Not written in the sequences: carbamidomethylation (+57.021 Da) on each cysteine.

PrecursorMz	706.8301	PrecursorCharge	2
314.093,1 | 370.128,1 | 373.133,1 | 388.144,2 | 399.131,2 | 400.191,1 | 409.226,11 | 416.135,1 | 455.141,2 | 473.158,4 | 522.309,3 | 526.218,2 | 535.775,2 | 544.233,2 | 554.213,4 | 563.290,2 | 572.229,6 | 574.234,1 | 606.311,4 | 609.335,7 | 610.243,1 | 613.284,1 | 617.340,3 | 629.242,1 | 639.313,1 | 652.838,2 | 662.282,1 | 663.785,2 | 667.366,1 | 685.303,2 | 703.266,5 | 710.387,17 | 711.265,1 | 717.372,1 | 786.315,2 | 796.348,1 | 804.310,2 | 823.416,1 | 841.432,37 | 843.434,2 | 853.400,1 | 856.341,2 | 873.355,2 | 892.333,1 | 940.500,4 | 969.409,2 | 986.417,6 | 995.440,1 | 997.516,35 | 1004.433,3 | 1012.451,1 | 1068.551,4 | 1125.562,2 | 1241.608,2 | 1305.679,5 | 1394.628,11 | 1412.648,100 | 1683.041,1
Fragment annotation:
m/z 409.226: y(3)
m/z 522.309: y(4)
m/z 609.335: y(5)
m/z 710.387: y(6)
m/z 841.432: y(7)
m/z 940.500: y(8)
m/z 997.516: y(9)
m/z 1068.551: y(10)
m/z 1125.562: y(11)
m/z 563.290: y(11)^2
m/z 416.135: b(5)
m/z 473.158: b(6)
m/z 572.229: b(7)
m/z 703.266: b(8)
m/z 804.310: b(9)
m/z 1004.433: b(11)
m/z 823.416: y(7)-H2O
m/z 554.213: b(7)-H2O
m/z 986.417: b(11)-H2O
m/z 388.144: a(5)
m/z 544.233: a(7)
m/z 1412.648: parent
What it could be:
* DGDGAGVMTSIPHR [near certain, 99%]
Mods: none | Precursor mass error: -4.1 ppm | Matched intensity: 79% | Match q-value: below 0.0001 | Source protein: Glutamate synthase [NADH] (PDIGIT_LOCUS4190, A0A9W4UBD5) | Position in protein: 96-109 | Taxon: Periconia digitata | Residues the ladder does not order: D1-D3, P12-R14

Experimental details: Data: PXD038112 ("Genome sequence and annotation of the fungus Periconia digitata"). Sample origin: Periconia digitata. The sample: strain: Y3 (CNCM I-4278); material: mycelium. The proteins underwent trypsin digestion. The spectra were recorded on timsTOF Pro.